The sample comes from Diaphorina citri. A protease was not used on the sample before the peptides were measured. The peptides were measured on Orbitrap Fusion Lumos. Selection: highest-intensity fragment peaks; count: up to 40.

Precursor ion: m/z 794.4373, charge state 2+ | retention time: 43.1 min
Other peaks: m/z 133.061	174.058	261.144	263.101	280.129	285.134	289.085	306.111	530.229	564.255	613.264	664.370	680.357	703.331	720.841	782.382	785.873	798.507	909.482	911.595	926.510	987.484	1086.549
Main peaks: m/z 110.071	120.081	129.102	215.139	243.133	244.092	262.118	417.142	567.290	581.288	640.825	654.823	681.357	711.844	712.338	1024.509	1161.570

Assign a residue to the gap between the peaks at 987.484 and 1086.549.
The residue mass of valine (V) is 99.068, which matches the gap of 99.065.

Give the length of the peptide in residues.
Residues: 13.

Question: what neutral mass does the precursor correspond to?
Subtract 1.00728 from the m/z and multiply the result by 2: 1586.860 Da.

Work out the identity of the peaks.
{"261.14": "y2", "174.06": "b1", "289.09": "b2", "417.14": "b3", "530.23": "b4", "987.48": "b8", "1086.55": "b9", "664.37": "b11 2+", "243.13": "y2-H2O", "613.26": "b5-H2O", "712.34": "b6-H2O"}

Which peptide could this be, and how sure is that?
1) [Acetyl]-MDQITVKEVKILE | very strong
Likely also present: IELSRFYDHFNF [z=2] - y2 280.13, y4 564.26, b7 909.48, b8 1024.51, b9 1161.57